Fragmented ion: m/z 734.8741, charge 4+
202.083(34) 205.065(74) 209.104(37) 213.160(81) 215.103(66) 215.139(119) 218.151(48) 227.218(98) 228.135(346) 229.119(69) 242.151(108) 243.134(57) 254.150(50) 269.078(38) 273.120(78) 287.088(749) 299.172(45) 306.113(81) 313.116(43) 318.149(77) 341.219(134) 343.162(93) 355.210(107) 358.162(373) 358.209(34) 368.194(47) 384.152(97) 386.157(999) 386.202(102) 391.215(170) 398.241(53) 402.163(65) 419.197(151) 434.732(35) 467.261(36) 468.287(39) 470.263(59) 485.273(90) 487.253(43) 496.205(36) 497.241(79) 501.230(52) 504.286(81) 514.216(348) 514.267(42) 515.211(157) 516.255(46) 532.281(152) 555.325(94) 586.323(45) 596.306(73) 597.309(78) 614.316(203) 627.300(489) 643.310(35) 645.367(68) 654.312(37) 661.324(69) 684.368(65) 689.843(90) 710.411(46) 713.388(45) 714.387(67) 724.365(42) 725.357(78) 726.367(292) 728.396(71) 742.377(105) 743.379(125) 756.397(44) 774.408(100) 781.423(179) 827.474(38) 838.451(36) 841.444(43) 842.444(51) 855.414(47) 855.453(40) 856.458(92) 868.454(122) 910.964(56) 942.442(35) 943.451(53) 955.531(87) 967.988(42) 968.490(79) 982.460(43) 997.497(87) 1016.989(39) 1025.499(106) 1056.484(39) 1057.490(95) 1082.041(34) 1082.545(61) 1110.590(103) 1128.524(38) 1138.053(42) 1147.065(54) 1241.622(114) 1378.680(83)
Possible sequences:
1. ITGM(ox)LLEIDNSELLHMLESPESLHAK | secure
Elemental formula: C127H210N32O43S2
Precursor mass error: +0.1 ppm
Matched intensity: 31%
Cleavages seen: 18 of 25
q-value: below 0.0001
Fragment ions: {"215.14": "b2", "218.15": "y2", "254.15": "b3-H2O", "306.11": "int. TGM(ox)", "318.15": "int. GM(ox)L", "343.16": "int. IDN", "355.21": "y3", "358.16": "int. EID", "391.22": "y7 2+", "419.20": "b4", "434.73": "y8 2+", "504.29": "a5", "514.27": "b5-H2O", "532.28": "b5", "555.33": "y5", "645.37": "b6", "684.37": "y6", "689.84": "y12 2+", "710.41": "b7-CH4SO", "756.40": "b7-H2O", "774.41": "b7", "781.42": "y7", "868.45": "y8", "910.96": "y16 2+", "967.99": "y17 2+", "968.49": "y17 2+ 13C", "997.50": "y9", "1016.99": "y18-NH3 2+", "1025.50": "y18 2+", "1082.04": "y19 2+", "1082.55": "y19 2+ 13C", "1110.59": "y10", "1138.05": "y20-NH3 2+", "1241.62": "y11", "1378.68": "y12"}

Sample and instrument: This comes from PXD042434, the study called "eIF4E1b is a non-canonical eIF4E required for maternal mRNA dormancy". organism=Danio rerio. The study asks how the germline-specific cap-binding protein eIF4E1b stores and represses maternal mRNAs in zebrafish. Interaction partners were identified by anti-GFP immunoprecipitation with mass spectrometry from oocytes and embryos expressing GFP-tagged eIF4E1b or eIF4E1c, with wild-type lysates as bead controls. TMT proteomics of embryo stages and proteomics of mutant gonads were also performed. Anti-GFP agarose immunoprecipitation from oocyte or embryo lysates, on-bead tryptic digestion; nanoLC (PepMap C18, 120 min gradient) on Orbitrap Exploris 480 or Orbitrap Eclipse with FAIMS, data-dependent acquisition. Digestion of the proteins employed trypsin. Fragmentation was done with HCD.